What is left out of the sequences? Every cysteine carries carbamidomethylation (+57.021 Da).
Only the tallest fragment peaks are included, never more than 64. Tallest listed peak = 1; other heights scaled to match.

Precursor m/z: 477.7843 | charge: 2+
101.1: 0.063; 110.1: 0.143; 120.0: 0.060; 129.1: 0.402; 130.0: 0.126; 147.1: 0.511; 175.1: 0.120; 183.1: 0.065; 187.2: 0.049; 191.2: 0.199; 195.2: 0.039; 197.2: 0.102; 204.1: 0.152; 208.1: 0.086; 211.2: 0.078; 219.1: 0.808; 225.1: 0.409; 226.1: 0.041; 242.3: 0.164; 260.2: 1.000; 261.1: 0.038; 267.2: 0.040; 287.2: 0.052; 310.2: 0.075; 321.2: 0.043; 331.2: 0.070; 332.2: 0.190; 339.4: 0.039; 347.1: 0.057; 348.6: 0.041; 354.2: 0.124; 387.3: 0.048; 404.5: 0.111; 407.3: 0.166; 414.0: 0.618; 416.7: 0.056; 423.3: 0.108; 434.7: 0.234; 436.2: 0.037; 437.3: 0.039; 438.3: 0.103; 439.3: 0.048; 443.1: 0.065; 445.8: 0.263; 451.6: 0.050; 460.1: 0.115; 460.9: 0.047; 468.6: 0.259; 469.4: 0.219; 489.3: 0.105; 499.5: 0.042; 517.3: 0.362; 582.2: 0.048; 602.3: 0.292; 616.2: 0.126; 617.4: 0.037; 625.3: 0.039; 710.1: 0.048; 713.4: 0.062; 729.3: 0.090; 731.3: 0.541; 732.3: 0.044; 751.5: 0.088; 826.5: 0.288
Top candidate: KPIVPTDGK
Estimated probability: 98%
Elemental formula: C43H75N11O13; Calculated mass: 953.5546 Da; Matched intensity: 33%; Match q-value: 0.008; Protein: M-phase inducer phosphatase 1 (CDC25A, P30304); Residues: 415-423; Protein's organism: Homo sapiens; Neutral mass: 953.554 Da; Order not fixed by the main ion series: P5-D7
Fragment ions: {"147.1": "y1", "204.1": "y2", "517.3": "y5", "616.2": "y6", "729.3": "y7", "826.5": "y8", "414.0": "y8^2", "339.4": "b3", "438.3": "b4", "751.5": "b7", "129.1": "y1-18", "187.2": "y2-17", "208.1": "b2-18", "321.2": "b3-18", "101.1": "a1", "468.6": "p-18^2", "617.4": "y6 iso1"}

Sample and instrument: The study covers Homo sapiens and Human coronavirus OC43. Recorded for this sample: strain: HEK293; material: cells. Proteins were digested with trypsin. Which instrument and fragmentation? Orbitrap Fusion Lumos and HCD. Fragment tolerance: 0.5 m/z.